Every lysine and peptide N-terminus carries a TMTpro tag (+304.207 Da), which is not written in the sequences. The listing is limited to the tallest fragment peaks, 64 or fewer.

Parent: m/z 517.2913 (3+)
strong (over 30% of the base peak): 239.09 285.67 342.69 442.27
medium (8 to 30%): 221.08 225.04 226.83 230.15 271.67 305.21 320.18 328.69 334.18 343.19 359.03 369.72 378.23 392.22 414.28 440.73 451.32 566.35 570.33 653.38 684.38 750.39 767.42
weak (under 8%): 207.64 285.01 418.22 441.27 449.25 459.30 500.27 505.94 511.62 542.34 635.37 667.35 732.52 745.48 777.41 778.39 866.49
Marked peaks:
- y1, 451.32
- y2, 566.35
- y3, 653.38
- y4, 767.42
- y5, 866.49
- b1, 442.27
- b2, 570.33
- b2++, 285.67
- b3, 684.38
- b3++, 342.69
- b4++, 392.22
- b5++, 449.25
- y3-H2O, 635.37
- y4-NH3, 750.39
- b3-NH3, 667.35
- b3-NH3++, 334.18
- b5-NH3++, 440.73
- a1, 414.28
- a2, 542.34
- prec-NH3+++, 511.62
- whole tag, 305.21
Putative peptide: HQNVNSDK
ID confidence: confident, 99%
PTMs: only the fixed ones
Molecular formula: C53[13C]14H110N16[15N]4O21
Mass error: +1.0 ppm
Cleavages seen: 7 of 7
Protein: Pyruvate, phosphate dikinase (ppdK, Q6MNT6)

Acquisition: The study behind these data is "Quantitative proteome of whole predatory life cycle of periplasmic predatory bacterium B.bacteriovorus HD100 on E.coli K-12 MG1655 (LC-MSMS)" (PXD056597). The origin of the sample is Bdellovibrio bacteriovorus HD100. Sample details: strain: HD100 and K-12 MG1655; material: cell pellet; genotype: wild type; medium: Ca/HEPES buffer. Enzyme used for proteolysis: trypsin. Acquisition instrument: Orbitrap Fusion Lumos.